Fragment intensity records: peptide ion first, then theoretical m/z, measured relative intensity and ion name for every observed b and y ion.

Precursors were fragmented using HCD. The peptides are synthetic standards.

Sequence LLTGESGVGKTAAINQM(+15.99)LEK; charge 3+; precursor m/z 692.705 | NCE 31
147.113 19 y1
227.175 45 b2
276.155 11 y2
328.223 6 b3
389.239 5 y3
536.275 7 y4
658.341 9 b7
660.353 15 y12++
664.333 9 y5
738.398 15 y14++
778.376 20 y6
781.914 23 y15++
846.435 13 y16++
874.946 25 y17++
891.460 12 y7
925.470 100 y18++
962.498 14 y8
982.012 8 y19++
1033.535 9 y9
1134.582 9 y10
1319.699 8 y12

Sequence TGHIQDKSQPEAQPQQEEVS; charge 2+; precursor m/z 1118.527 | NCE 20
296.135 7 b3
409.219 9 b4
537.278 7 b5
591.262 5 y5
652.305 15 b6
780.400 7 b7
816.373 85 y7
823.400 2 b15++
867.432 3 b8
887.429 14 b16++
944.432 16 y8
951.951 15 b17++
970.963 2 y17++
995.490 49 b9
1015.469 7 y9
1016.472 40 b18++
1039.493 19 y18++
1066.006 100 b19++
1221.586 8 b11
1241.564 42 y11
1292.623 16 b12
1369.623 3 y12
1420.682 59 b13
1456.655 3 y13
1584.750 5 y14
1645.793 3 b15
1699.777 4 y15
1827.836 4 y16
1940.920 1 y17

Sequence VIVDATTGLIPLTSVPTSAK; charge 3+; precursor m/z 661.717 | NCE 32
147.113 22 y1
213.160 31 b2
218.150 3 y2
305.182 12 y3
406.230 3 y4
498.292 7 b5
500.787 41 y10++
503.282 100 y5
602.351 10 y6
689.383 25 y7
757.409 9 b8
790.430 67 y8
870.493 12 b9
903.515 21 y9
983.577 8 b10
1000.567 77 y10

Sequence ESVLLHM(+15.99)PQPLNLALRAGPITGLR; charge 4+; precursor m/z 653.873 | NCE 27
175.119 1 y1
217.082 4 b2
316.150 3 b3
413.710 1 b7++
429.234 1 b4
446.272 1 y4
521.323 15 y15+++
526.266 4 b9++
562.849 12 y11++
574.792 1 b10++
596.360 2 y17+++
610.342 2 b16+++
619.391 8 y12++
645.372 3 y18+++
676.412 42 y13++
685.379 3 b19+++
688.356 1 b12++
691.058 9 y19+++
723.073 3 b20+++
728.753 10 y20+++
732.954 7 y14++
766.447 12 y21+++
781.480 100 y15++
799.470 9 y22+++
826.413 1 b7
828.481 3 y23+++
894.036 11 y17++
967.554 2 y18++
1051.524 2 b9

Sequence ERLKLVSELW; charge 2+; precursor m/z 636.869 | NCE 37
205.097 100 y1
286.151 10 b2
318.181 42 y2
320.711 8 b5++
370.245 8 b6++
399.235 5 b3
413.761 5 b7++
478.282 18 b8++
527.330 30 b4
640.414 41 b5
739.482 36 b6
826.515 14 b7
955.557 100 b8
1068.641 21 b9

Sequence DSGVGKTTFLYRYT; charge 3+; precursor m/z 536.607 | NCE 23
120.066 6 y1
203.066 26 b2
260.088 6 b3
283.129 2 y2
301.650 6 y4++
358.192 16 y5++
359.156 10 b4
373.688 2 b8++
431.727 8 y6++
439.230 7 y3
447.222 4 b9++
482.250 1 y7++
503.764 4 b10++
585.295 1 b11++
596.822 2 y9++
602.293 62 y4
625.332 65 y10++
645.320 2 b7
663.346 2 b12++
674.867 16 y11++
703.377 100 y12++
715.377 33 y5
744.878 3 b13++
746.368 13 b8
746.893 3 y13++
862.446 9 y6
893.436 16 b9
963.493 2 y7
1006.520 2 b10
1064.541 2 y8

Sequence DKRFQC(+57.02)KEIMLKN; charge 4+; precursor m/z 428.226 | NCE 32
133.061 80 y1
200.619 4 b3++
244.129 24 b2
253.144 7 y4++
261.156 92 y2
309.686 4 y5++
364.847 38 b8+++
374.240 74 y3
400.230 10 b3
402.541 20 b9+++
418.198 12 b6++
437.558 6 y10+++
446.222 6 b10+++
482.245 65 b7++
489.592 7 y11+++
505.280 73 y4
526.615 9 b12+++
532.290 9 y12+++
546.766 100 b8++
603.308 47 b9++
618.364 13 y5
668.829 39 b10++
675.357 16 b5
725.371 8 b11++
835.388 7 b6
963.483 5 b7
1092.526 7 b8

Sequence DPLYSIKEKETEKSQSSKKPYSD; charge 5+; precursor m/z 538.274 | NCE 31
134.045 48 y1
213.087 42 b2
221.077 32 y2
326.171 11 b3
481.193 23 y4
489.234 8 b4
495.579 12 y13+++
563.772 20 y10++
624.306 16 y16+++
627.820 13 y11++
667.004 35 y17+++
689.350 18 b6
692.341 18 y12++
704.699 16 y18+++
733.709 100 y19+++
737.383 12 y6
742.865 13 y13++
788.064 68 y20+++
911.447 9 y8

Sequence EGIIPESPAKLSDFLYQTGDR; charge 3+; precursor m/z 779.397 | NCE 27
175.119 3 y1
187.071 11 b2
290.146 1 y2
300.155 47 b3
347.167 3 y3
370.172 1 y6++
413.239 9 b4
426.714 1 y7++
448.215 5 y4
576.274 5 y5
669.351 1 b13++
721.867 1 y12++
726.367 1 b7
739.337 12 y6
742.885 1 b14++
757.386 1 y13++
805.912 6 y14++
849.428 10 y15++
852.421 4 y7
913.950 3 y16++
962.476 100 y17++
999.489 4 y8
1019.018 9 y18++
1075.560 1 y19++
1114.516 2 y9
1201.548 4 y10
1314.632 3 y11
1442.727 1 y12
1610.817 1 y14

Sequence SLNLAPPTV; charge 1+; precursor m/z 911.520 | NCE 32
201.123 2 b2
219.134 3 y2
315.166 8 b3
316.187 15 y3
413.239 100 y4
428.250 3 b4
484.277 1 y5
499.287 1 b5
596.340 1 b6

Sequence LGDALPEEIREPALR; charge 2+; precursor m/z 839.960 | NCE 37
171.113 6 b2
175.119 61 y1
286.140 49 b3
288.203 4 y2
357.177 47 b4
427.764 20 y7++
456.293 62 y4
470.261 4 b5
492.285 17 y8++
585.336 10 y5
605.333 38 y10++
661.875 10 y11++
697.394 100 y12++
754.907 7 y13++
783.418 4 y14++
854.521 3 y7
938.483 4 b9
1094.584 5 b10
1209.659 17 y10
1223.627 10 b11
1391.717 5 b13
1504.801 8 b14

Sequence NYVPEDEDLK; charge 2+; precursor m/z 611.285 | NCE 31
147.113 2 y1
260.197 7 y2
278.114 37 b2
375.224 4 y3
377.182 33 b3
423.198 10 y7++
472.732 1 y8++
504.266 6 y4
619.293 7 y5
748.336 4 y6
845.389 100 y7
944.457 21 y8
1107.520 1 y9